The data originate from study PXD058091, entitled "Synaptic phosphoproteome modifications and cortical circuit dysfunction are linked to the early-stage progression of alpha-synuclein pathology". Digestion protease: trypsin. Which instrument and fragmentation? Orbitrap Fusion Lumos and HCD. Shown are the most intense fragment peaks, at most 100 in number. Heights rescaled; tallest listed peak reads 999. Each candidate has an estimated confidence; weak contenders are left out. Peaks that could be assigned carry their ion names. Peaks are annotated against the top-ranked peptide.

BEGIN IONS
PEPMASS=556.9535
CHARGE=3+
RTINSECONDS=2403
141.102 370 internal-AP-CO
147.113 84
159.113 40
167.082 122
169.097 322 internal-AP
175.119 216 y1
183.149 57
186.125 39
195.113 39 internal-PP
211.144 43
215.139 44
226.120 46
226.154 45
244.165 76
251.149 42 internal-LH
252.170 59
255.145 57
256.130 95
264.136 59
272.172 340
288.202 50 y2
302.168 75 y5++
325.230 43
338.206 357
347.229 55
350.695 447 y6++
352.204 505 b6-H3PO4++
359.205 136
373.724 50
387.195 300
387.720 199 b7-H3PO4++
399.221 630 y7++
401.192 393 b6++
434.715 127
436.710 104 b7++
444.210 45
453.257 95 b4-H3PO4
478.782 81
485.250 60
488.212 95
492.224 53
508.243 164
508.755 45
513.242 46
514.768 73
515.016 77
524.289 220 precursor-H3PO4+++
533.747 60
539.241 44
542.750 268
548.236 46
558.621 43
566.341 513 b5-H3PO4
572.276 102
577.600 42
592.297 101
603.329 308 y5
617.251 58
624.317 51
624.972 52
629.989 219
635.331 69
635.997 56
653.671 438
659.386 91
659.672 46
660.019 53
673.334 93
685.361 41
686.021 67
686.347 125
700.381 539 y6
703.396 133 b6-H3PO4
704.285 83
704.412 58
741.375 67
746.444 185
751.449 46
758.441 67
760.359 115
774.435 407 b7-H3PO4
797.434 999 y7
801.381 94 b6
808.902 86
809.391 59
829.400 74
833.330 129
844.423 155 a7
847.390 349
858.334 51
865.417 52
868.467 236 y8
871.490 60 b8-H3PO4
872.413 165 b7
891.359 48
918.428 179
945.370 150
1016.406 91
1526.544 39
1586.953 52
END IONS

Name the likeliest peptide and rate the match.
RVQS[Phospho]LHAPPPSMIR (almost certain)

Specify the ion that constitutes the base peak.
Peak m/z 797.434 -> y7: the last 7 residues (PPPSMIR), charge 1+.

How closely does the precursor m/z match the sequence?
Theoretical m/z = 556.9516, thus error = +3.3 ppm.

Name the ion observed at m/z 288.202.
The signal at m/z 288.202 is annotated y2: the last 2 residues (IR), charge 1+.

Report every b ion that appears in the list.
b6 and b7.